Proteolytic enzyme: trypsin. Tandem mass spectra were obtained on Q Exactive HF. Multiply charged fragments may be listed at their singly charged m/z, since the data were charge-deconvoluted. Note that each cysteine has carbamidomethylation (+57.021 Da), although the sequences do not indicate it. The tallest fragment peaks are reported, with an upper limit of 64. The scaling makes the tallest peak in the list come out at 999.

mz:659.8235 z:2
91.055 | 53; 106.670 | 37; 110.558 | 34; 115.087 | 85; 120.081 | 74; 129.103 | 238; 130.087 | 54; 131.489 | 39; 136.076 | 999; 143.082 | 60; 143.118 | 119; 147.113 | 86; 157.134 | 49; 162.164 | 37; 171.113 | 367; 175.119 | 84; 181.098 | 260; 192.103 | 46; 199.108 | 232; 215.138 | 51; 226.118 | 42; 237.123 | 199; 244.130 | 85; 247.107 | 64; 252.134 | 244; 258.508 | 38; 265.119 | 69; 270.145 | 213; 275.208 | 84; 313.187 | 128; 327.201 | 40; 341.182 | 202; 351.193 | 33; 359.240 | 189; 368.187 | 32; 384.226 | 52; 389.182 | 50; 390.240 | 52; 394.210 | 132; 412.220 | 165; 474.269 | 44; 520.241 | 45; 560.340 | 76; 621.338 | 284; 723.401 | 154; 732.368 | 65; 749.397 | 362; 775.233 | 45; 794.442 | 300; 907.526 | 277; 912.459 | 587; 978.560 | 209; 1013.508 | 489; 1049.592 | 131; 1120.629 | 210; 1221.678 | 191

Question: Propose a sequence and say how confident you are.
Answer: AAYTYQFDALR, probability 99%

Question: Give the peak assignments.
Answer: 136.076 is imm(Y); 912.459 is y(7); 1013.508 is y(8); 749.397 is y(6); 621.338 is y(5); 359.240 is y(3); 115.087 is a(2); 175.119 is y(1); 120.081 is imm(F); 732.368 is y(6)-NH3; 143.082 is b(2); 389.182 is b(4)-H2O; 474.269 is y(4)

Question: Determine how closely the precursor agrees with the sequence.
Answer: The deviation from the calculated m/z of 659.8250 is -2.2 ppm.

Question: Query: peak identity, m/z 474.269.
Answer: The identity of the m/z 474.269 peak is y(4): the last 4 residues (DALR), charge 1+.

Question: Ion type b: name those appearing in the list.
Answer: b2.